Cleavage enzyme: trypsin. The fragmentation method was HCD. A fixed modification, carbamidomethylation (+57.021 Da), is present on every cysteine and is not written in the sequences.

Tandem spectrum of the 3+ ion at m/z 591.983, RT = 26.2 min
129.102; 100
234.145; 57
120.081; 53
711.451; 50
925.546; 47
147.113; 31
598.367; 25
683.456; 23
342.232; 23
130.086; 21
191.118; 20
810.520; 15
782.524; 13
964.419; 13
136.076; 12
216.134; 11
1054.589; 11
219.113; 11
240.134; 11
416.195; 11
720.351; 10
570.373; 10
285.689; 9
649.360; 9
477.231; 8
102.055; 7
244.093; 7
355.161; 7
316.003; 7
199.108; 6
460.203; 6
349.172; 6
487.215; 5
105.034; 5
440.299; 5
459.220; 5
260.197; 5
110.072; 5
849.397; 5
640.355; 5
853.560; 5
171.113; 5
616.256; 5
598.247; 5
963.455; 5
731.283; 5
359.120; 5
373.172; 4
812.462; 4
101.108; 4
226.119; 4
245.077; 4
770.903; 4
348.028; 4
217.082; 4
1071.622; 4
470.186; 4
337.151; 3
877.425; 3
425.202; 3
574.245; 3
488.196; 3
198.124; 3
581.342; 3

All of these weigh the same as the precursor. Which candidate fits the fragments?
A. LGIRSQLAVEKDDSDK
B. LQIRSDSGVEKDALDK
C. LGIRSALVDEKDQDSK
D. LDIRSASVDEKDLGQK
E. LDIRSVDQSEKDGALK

It is C, LGIRSALVDEKDQDSK.

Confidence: confident
Fragment matches: {"129.10": "y1-H2O", "234.15": "y2", "711.45": "b7", "925.55": "b9", "147.11": "y1", "598.37": "b6", "683.46": "a7", "130.09": "y1-NH3", "810.52": "b8", "782.52": "a8", "964.42": "y8", "216.13": "y2-H2O", "1054.59": "b10", "416.20": "y7-H2O²⁺", "720.35": "y6", "570.37": "a6", "649.36": "b12²⁺", "477.23": "y4", "102.06": "Imm-E", "244.09": "internal DQ", "355.16": "internal DEK-H2O", "460.20": "y4-NH3", "349.17": "y3", "487.22": "internal KDQD", "440.30": "b4", "459.22": "y4-H2O", "849.40": "y7", "640.36": "b12-H2O²⁺", "171.11": "b2", "359.12": "internal DQD", "373.17": "internal DEK", "101.11": "Imm-K", "245.08": "internal DE", "770.90": "b14²⁺", "217.08": "internal DE-CO", "425.20": "y7²⁺", "574.25": "y5-H2O", "488.20": "internal DEKD", "581.34": "b6-NH3"}